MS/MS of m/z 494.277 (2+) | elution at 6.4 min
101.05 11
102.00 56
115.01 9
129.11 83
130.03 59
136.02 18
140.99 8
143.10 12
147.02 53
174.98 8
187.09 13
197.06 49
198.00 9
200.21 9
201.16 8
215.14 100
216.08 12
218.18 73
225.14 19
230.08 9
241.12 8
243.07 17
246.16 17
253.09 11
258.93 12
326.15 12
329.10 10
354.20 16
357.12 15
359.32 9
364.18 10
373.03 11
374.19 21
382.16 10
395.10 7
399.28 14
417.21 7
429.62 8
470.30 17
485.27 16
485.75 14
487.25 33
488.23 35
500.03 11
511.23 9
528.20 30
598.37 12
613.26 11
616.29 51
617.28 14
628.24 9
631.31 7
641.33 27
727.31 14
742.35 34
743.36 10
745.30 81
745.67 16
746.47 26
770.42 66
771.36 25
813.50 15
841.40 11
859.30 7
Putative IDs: {"ELEEIRAK": "99%"}
Mods: none
Elemental formula: C42H74N12O15
Monoisotopic mass: 986.5397 Da
Bonds covered: 7 of 7
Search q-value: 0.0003
From protein: U4/U6.U5 tri-snRNP-associated protein 1 (SART1, O43290)
Position in protein: 364-371
Organism: Homo sapiens
Neutral mass: 986.539 Da
Assigned peaks:
ion	m/z
a2	215.14
y1-H2O	129.11
y6	745.30
y2	218.18
b6	770.42
a1	102.00
y1	147.02
y5	616.29
y4	487.25
b6 iso1	771.36
y3	374.19
b2-H2O	225.14
b2	243.07
y4-NH3	470.30
b3-H2O	354.20
precursor-H2O++	485.27
y6-H2O	727.31
y5 iso1	617.28
b7	841.40
y7++	429.62

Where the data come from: Sample organism: Homo sapiens. The proteins had been digested by trypsin. Instrument and fragmentation method: Orbitrap Fusion Lumos, HCD. Expect fragment mass errors of up to 0.5 m/z.